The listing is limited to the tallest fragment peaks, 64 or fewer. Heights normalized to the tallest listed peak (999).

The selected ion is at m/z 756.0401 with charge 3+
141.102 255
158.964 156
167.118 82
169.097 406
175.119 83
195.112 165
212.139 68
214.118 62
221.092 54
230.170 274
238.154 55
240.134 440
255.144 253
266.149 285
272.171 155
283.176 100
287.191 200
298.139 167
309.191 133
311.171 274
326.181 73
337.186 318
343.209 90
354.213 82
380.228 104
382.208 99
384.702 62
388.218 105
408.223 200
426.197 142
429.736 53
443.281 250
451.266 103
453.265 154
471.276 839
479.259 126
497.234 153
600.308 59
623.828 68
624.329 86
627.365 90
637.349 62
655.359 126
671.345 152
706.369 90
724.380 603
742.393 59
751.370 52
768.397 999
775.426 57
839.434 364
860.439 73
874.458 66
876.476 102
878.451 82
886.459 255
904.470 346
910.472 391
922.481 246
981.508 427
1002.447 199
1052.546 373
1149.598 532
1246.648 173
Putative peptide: [TMT6plex]-GPSPSS[Phospho]PTPPAAAAPAEQAPR - tentative / [TMT6plex]-GPSPSSPT[Phospho]PPAAAAPAEQAPR - speculative / [TMT6plex]-GPS[Phospho]PSSPTPPAAAAPAEQAPR - speculative
Species: Homo sapiens
Measured neutral mass: 2265.098 Da
Ion assignments for the leading candidate:
m/z 175.119: y(1)
m/z 272.171: y(2)
m/z 343.209: y(3)
m/z 600.308: y(5)
m/z 671.345: y(6)
m/z 768.397: y(7)
m/z 384.702: y(7)^2
m/z 839.434: y(8)
m/z 910.472: y(9)
m/z 981.508: y(10)
m/z 1052.546: y(11)
m/z 1149.598: y(12)
m/z 1246.648: y(13)
m/z 623.828: y(13)^2
m/z 287.191: b(1)
m/z 471.276: b(3)
m/z 655.359: b(5)
m/z 255.144: y(2)-NH3
m/z 326.181: y(3)-NH3
m/z 751.370: y(7)-NH3
m/z 453.265: b(3)-H2O
m/z 637.349: b(5)-H2O
m/z 724.380: b(6)-H3PO4
m/z 922.481: b(8)-H3PO4
m/z 1002.447: b(8)-H2O
m/z 443.281: a(3)
m/z 627.365: a(5)
m/z 141.102: internal PA-CO
m/z 167.118: internal PP-CO
m/z 169.097: internal PA
m/z 195.112: internal PP
m/z 214.118: internal AAA
m/z 240.134: internal PAA
m/z 266.149: internal PPA
m/z 298.139: internal PAE
m/z 311.171: internal PAAA
m/z 337.186: internal PPAA
m/z 382.208: internal PAAAA
m/z 408.223: internal PPAAA
m/z 426.197: internal PAEQ
m/z 479.259: internal PPAAAA
m/z 497.234: internal PAEQA
m/z 230.170: intact tag
m/z 624.329: y(13)^2 isotope

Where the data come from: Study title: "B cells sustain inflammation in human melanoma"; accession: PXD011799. Derived from Homo sapiens. Sample details: material: EBV-immortalized B cells (peripheral blood and tumor-associated); extract: TiO2 phosphopeptide enrichment; fraction: 9. Proteins were proteolysed with trypsin. Spectra were acquired by HCD fragmentation; the instrument was Orbitrap Fusion Lumos.